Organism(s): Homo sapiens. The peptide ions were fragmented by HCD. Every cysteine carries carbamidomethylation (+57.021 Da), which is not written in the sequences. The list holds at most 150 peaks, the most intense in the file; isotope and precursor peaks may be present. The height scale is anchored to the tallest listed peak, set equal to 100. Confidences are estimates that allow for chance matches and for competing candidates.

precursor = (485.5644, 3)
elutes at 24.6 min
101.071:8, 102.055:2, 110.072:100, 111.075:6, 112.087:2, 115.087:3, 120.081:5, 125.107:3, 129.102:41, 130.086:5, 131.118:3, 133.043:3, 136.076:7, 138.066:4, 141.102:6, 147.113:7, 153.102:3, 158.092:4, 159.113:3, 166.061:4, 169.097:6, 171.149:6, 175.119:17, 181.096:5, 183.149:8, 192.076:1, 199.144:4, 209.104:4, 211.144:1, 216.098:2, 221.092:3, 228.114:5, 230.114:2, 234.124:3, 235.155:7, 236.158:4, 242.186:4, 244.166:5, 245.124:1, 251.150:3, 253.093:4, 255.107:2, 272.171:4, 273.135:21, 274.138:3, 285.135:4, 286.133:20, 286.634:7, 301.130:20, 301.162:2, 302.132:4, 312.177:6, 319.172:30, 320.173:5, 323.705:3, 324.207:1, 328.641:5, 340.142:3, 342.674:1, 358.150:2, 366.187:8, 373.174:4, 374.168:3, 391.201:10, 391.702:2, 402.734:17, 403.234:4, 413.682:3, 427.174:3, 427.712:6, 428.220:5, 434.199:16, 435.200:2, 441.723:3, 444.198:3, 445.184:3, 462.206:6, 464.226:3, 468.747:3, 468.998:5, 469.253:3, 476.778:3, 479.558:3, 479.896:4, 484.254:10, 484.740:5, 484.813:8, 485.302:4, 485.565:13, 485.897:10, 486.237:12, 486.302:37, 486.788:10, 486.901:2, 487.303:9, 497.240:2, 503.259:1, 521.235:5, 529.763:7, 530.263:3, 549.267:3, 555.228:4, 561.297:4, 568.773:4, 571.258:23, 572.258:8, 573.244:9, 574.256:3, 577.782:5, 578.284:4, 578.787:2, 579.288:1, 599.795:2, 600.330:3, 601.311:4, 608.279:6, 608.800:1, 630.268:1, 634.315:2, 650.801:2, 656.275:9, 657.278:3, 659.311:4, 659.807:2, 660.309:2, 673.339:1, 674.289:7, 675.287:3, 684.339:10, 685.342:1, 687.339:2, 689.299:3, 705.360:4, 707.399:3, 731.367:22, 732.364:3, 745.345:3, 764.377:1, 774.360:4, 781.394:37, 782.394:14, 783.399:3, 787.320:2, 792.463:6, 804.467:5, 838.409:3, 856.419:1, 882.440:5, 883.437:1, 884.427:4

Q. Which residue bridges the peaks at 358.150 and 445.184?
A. Delta = 87.034; match: serine (S) (residue mass 87.032).

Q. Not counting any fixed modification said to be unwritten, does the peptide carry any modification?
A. No, there is none to report.

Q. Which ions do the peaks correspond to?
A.
  175.119 y1 +R
  319.172 y3 +GS
  434.199 y4 +D
  571.258 y5 +H
  286.133 y5++
  684.339 y6 +L
  342.674 y6++
  781.394 y7 +P
  391.201 y7++
  882.440 y8 +T
  441.723 y8++
  549.267 y10++ +SQ
  577.782 y11++ +G
  659.311 y12++ +Y
  301.130 b2 +HY
  358.150 b3 +G
  445.184 b4 +S
  573.244 b5 +Q
  674.289 b6 +T
  884.427 b8 +PL
  158.092 y1-NH3
  245.124 y2-NH3
  301.162 y3-H2O
  497.240 y9-NH3++
  568.773 y11-H2O++
  650.801 y12-NH3++
  340.142 b3-H2O
  427.174 b4-H2O
  555.228 b5-H2O
  656.275 b6-H2O
  328.641 b6-H2O++
  273.135 a2
  479.558 precursor-H2O+++
  485.565 precursor+++
  183.149 int PL-CO
  211.144 int PL
  216.098 int SQ
  221.092 int YG
  230.114 int QT
  251.150 int LH
  253.093 int HD
  374.168 int GSQT
  101.071 Imm-Q
  110.072 Imm-H
  112.087 Imm-R-NH3
  136.076 Imm-Y
  111.075 Imm-H iso1
  274.138 a2 iso1
  286.634 y5++ iso1
  302.132 b2 iso1
  320.173 y3 iso1
  391.702 y7++ iso1
  435.200 y4 iso1
  479.896 precursor-H2O+++ iso1
  485.897 precursor+++ iso1
  572.258 y5 iso1
  578.284 y11++ iso1
  578.787 y11++ iso2
  579.288 y11++ iso3
  657.278 b6-H2O iso1
  659.807 y12++ iso1
  660.309 y12++ iso2
  675.287 b6 iso1
  685.342 y6 iso1
  782.394 y7 iso1
  783.399 y7 iso2
  883.437 y8 iso1

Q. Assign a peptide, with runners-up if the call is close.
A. HYGSQTPLHDGSR [0.99]